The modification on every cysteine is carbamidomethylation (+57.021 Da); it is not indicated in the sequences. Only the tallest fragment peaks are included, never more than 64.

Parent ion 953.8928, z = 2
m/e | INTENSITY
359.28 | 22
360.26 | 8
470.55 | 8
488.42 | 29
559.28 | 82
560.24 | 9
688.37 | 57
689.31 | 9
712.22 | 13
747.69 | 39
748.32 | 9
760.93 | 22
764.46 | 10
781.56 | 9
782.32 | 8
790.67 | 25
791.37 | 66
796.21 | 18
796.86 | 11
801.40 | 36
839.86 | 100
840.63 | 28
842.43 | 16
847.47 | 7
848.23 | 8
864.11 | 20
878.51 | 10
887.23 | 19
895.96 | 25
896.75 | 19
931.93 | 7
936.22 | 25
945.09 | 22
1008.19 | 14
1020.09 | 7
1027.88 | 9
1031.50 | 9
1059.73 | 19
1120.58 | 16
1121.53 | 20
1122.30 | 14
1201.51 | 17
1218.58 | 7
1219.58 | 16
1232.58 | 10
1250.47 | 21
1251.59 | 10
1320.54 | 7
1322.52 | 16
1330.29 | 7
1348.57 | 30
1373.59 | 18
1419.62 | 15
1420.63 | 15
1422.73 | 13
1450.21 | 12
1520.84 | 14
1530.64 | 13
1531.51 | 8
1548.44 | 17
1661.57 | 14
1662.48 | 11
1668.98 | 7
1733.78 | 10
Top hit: DLSAM(ox)S(ph)M(ox)EELEAELAR 99%
Formula: C73H124N19O34PS2 | Mass error: -1.4 ppm | Cleavages seen: 10 of 15
Assigned peaks:
m/z 359.28: y3
m/z 488.42: y4
m/z 559.28: y5
m/z 560.24: y5 13C
m/z 688.37: y6
m/z 689.31: y6 13C
m/z 747.69: y13-H3PO4^2
m/z 760.93: y12^2
m/z 801.40: y7
m/z 839.86: y14^2
m/z 847.47: y15-H3PO4^2
m/z 848.23: b7
m/z 945.09: parent-H2O^2
m/z 1008.19: b9-H3PO4
m/z 1059.73: y9
m/z 1121.53: b10-H3PO4
m/z 1201.51: b10-H2O
m/z 1219.58: b10
m/z 1250.47: b11-H3PO4
m/z 1251.59: b11-H3PO4 13C
m/z 1320.54: a11
m/z 1330.29: b11-H2O
m/z 1348.57: b11
m/z 1373.59: y11
m/z 1419.62: b12
m/z 1420.63: b12 13C
m/z 1422.73: y12-H3PO4
m/z 1520.84: y12
m/z 1530.64: b13-H2O
m/z 1531.51: b13-H2O 13C
m/z 1548.44: b13
m/z 1661.57: b14
m/z 1662.48: b14 13C

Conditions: Recorded for this sample: organism: Chlamydomonas reinhardtii; material: cells; genotype: wild type; medium: photoautotrophic, nitrogen-deficient, air with 5% CO2. The digestion used trypsin. Instrument: LTQ Orbitrap. Low-resolution MS/MS; allow 0.5 m/z on fragment masses.